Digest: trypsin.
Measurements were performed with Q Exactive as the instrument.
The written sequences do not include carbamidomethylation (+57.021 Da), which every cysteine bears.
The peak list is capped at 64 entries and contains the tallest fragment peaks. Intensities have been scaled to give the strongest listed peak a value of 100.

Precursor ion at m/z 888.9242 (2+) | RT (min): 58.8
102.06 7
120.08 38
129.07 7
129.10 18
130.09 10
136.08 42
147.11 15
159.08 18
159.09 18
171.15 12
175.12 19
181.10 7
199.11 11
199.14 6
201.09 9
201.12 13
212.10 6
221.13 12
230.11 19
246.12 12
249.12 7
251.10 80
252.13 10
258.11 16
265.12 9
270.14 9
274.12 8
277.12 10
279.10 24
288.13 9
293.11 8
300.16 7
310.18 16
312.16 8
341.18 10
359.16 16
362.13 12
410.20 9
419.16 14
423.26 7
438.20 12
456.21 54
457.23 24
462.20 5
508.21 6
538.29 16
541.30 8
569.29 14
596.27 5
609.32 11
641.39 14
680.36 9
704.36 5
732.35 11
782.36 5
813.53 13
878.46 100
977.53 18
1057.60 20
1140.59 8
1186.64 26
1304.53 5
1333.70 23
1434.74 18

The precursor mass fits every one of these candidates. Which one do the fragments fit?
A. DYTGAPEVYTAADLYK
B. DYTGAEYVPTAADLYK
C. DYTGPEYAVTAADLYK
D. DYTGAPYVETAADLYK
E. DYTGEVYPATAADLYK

B
b and y ions matched in the spectrum: 8 for A, 11 for B, 7 for C, 8 for D and 7 for E.

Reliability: near certain
Peaks accounted for:
mz,ion
102.06,immonium E
129.10,y1-H2O
130.09,y1-NH3
136.08,immonium Y
147.11,y1
212.10,int(TGA-H2O)
230.11,int(TGA)
251.10,a2
252.13,int(PTA-H2O)
258.11,int(GAE)
270.14,int(PTA)
279.10,b2
300.16,int(ADL)
310.18,y2
341.18,int(PTAA)
359.16,int(TGAE)
362.13,b3-H2O
419.16,b4-H2O
423.26,y3
456.21,int(PTAAD)
508.21,b5
538.29,y4
569.29,int(PTAADL)
609.32,y5
680.36,y6
878.46,y8
977.53,y9
1140.59,y10
Apparently also in the isolation window: IDITFEEDANKLIVR (2+, m/z 888.48): y1 175.12, y7 813.53, y9 1057.60, y10 1186.64, y11 1333.70